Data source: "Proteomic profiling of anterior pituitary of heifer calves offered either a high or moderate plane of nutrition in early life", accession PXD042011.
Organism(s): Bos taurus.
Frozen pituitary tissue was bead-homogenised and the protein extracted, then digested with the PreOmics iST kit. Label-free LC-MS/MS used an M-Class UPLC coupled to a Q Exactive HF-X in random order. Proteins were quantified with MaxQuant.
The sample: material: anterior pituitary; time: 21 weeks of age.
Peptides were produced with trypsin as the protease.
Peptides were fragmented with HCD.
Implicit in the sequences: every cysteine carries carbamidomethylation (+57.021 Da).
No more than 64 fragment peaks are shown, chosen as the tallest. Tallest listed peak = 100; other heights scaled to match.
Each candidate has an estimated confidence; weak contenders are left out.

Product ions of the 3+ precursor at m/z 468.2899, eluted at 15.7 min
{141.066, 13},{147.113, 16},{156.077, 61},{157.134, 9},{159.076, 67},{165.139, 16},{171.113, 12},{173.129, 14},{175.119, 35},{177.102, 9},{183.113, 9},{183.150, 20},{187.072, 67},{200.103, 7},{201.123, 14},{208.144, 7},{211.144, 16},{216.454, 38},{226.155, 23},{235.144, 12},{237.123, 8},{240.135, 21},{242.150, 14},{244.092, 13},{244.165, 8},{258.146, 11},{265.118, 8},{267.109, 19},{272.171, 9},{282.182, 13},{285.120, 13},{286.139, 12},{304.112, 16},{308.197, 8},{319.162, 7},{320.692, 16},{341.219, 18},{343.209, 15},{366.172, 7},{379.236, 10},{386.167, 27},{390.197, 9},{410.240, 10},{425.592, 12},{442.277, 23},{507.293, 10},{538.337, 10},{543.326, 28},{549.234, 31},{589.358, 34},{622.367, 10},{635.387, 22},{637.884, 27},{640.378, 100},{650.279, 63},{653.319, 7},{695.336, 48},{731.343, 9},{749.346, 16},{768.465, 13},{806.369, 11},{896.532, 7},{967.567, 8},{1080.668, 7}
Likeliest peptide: KPPLAQKPTVAPR (secure, 99%)
Calculated monoisotopic mass: 1401.8456 Da
Backbone bonds with an ion: 11 of 12
Protein: Huntingtin-interacting protein 1-related protein (HIP1R, A0AAA9TRR7)
Organism: Bos taurus
Neutral mass: 1401.848 Da
Assignments:
175.119 y1
208.144 b2-H2O
226.155 b2
272.171 y2
282.182 internal PLA
308.197 internal PPL
320.692 y6^2
343.209 y3
379.236 internal PPLA
410.240 internal PLAQ
425.592 y12^3
442.277 y4
507.293 internal PPLAQ
538.337 internal PLAQK
543.326 y5
589.358 y11^2
622.367 y6-H2O
635.387 b6
637.884 y12^2
640.378 y6
896.532 y8
967.567 y9